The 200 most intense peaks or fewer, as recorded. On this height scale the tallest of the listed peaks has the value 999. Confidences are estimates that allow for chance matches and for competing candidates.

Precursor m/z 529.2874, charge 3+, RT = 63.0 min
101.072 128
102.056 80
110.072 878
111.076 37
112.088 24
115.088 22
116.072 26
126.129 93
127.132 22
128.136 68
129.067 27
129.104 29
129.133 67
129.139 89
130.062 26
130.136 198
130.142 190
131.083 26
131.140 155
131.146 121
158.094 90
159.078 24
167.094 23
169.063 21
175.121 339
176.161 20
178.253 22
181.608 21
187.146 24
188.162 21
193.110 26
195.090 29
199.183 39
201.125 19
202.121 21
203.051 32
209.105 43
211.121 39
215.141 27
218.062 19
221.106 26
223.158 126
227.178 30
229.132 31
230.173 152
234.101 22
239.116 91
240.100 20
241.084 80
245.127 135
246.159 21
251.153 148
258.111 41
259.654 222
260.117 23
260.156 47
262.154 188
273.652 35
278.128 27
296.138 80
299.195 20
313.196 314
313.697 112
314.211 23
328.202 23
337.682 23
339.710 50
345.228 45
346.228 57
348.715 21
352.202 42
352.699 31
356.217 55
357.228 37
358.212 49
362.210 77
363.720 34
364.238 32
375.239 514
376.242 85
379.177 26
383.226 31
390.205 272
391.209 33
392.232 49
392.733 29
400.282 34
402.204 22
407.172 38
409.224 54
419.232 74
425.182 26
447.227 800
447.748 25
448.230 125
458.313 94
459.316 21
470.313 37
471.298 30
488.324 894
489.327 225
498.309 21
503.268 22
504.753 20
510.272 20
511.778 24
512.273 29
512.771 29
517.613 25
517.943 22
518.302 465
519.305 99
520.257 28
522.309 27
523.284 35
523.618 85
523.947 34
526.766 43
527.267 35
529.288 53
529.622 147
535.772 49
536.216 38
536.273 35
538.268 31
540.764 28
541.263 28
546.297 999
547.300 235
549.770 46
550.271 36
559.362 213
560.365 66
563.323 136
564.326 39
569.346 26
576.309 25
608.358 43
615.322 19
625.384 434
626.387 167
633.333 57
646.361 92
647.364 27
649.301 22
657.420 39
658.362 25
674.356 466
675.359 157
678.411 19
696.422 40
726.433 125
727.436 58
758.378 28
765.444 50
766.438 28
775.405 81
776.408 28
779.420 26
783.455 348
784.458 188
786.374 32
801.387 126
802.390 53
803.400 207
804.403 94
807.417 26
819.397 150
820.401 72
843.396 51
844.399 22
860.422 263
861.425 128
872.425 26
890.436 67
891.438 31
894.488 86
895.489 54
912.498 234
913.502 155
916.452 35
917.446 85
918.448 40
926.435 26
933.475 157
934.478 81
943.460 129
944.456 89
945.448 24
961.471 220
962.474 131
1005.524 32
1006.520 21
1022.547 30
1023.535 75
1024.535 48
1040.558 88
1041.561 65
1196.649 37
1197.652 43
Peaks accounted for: y1 +R 175.12 | y2 +S 262.15 | y3 +L 375.24 | y4 +L 488.32 | y5 +H 625.38 | y5^2+ 313.20 | y6 +T 726.43 | y6^2+ 363.72 | y7 +G 783.46 | y7^2+ 392.23 | y8 +E 912.50 | y9 +Q 1040.56 | y11 +GV 1196.65 | b1 +(+229.16)-C(+57.02) 390.21 | b2 +G 447.23 | b3 +V 546.30 | b4 +Q 674.36 | b5 +E 803.40 | b6 +G 860.42 | b7 +T 961.47 | b8^2+ +H 549.77 | y1-NH3 158.09 | y2-NH3 245.13 | y3-H2O 357.23 | y3-NH3 358.21 | y4-H2O 470.31 | y4-NH3 471.30 | y5-NH3 608.36 | y7-H2O 765.44 | y7-H2O^2+ 383.23 | y8-H2O 894.49 | y8-H2O^2+ 447.75 | y9-H2O 1022.55 | y9-NH3 1023.54 | y9-H2O^2+ 511.78 | y9-NH3^2+ 512.27 | b5-NH3 786.37 | b6-NH3 843.40 | b7-H2O 943.46 | b8-H2O^2+ 540.76 | a1 362.21 | a2 419.23 | a3 518.30 | a4 646.36 | a5 775.41 | a7 933.48 | p-H2O^3+ 523.28 | p^3+ 529.29 | GT-CO internal 131.08 | GT internal 159.08 | LL-CO internal 199.18 | LS internal 201.13 | TH-CO internal 211.12 | TH-H2O internal 221.11 | HL-CO internal 223.16 | LL internal 227.18 | TH internal 239.12 | QE-H2O internal 240.10 | HL internal 251.15 | QE internal 258.11 | GTH-H2O internal 278.13 | GTH internal 296.14 | LLS internal 314.21 | THL internal 352.20 | HLL internal 364.24 | GTHL internal 409.22 | EGTH internal 425.18 | imm Q 101.07 | imm E 102.06 | imm H 110.07 | imm R-NH3 112.09 | tag ion 230.17 | reporter 126.13 | reporter 127.13 | reporter 128.14 | reporter 129.13 | reporter 129.14 | reporter 130.14 | reporter 130.14 | reporter 131.14 | reporter 131.15 | imm H isotope 111.08 | y5^2+ isotope 313.70 | y3 isotope 376.24 | b1 isotope 391.21 | y7^2+ isotope 392.73 | b2 isotope 448.23 | y4 isotope 489.33 | y9-NH3^2+ isotope 512.77 | a3 isotope 519.31 | b8-H2O^2+ isotope 541.26 | b3 isotope 547.30 | b8^2+ isotope 550.27 | y5 isotope 626.39 | a4 isotope 647.36 | b4 isotope 675.36 | y6 isotope 727.44 | a5 isotope 776.41 | y7 isotope 784.46 | b5 isotope 804.40 | b6-NH3 isotope 844.40 | b6 isotope 861.43 | y8-H2O isotope 895.49 | y8 isotope 913.50 | a7 isotope 934.48 | b7-H2O isotope 944.46 | b7 isotope 962.47 | y9-NH3 isotope 1024.54 | y9 isotope 1041.56 | y11 isotope 1197.65
Putative IDs:
1. (+229.16)-C(+57.02)GVQEGTHLLSR: very strong, 99%
Chemical formula: C63[13C]4H113N20[15N]O21S | Calculated mass: 1584.8245 Da | Precursor error: +10.0 ppm | Intensity explained: 79% | Backbone bonds with an ion: 11 of 11 | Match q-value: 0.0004 | From protein: FMN-binding domain protein (Dhaf_0717, B8FVZ5) | Residues: 269-280 | Measured neutral mass: 1584.840 Da | Order not fixed by the main ion series: none

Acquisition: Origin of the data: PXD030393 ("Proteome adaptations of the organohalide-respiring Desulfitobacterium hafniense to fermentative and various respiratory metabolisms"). This one is from Desulfitobacterium hafniense DCB-2. Experimental condition: strain: DCB-2; material: cells; extract: OFF-Gel peptide fraction; fraction: 09. The peptides come from proteins digested with trypsin. Instrument and fragmentation method: Orbitrap Fusion Lumos, HCD.